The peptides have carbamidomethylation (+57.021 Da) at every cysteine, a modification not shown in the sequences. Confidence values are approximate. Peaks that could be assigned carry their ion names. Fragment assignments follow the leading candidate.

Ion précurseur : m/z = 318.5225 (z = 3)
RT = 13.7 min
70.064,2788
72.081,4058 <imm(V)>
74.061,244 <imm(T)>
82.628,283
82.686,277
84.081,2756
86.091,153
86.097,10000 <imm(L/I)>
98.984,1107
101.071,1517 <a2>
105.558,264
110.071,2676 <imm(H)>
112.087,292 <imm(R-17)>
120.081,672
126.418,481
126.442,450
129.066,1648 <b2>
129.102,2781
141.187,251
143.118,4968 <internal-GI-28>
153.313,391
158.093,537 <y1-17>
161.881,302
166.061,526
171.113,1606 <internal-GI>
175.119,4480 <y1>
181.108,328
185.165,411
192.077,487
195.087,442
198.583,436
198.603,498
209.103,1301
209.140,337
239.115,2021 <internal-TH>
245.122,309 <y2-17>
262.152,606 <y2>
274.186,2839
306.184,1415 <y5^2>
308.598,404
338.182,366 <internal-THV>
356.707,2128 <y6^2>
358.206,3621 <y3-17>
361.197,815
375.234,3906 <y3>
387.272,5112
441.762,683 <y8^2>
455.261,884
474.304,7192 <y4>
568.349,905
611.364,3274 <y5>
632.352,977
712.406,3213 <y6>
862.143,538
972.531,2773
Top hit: AGITHVLSR (99%)
Modifications: none; Molecular formula: C41H72N14O12; Calculated mass: 952.5454 Da; Mass error: +0.3 ppm; Explained intensity: 65%; Backbone bonds with an ion: 8 of 8; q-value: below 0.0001; Neutral mass: 952.546 Da; Stretches of unproven order: none

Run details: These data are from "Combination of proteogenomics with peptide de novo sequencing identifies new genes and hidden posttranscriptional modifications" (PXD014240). The analysed material came from Sordaria macrospora. The digesting enzyme was trypsin.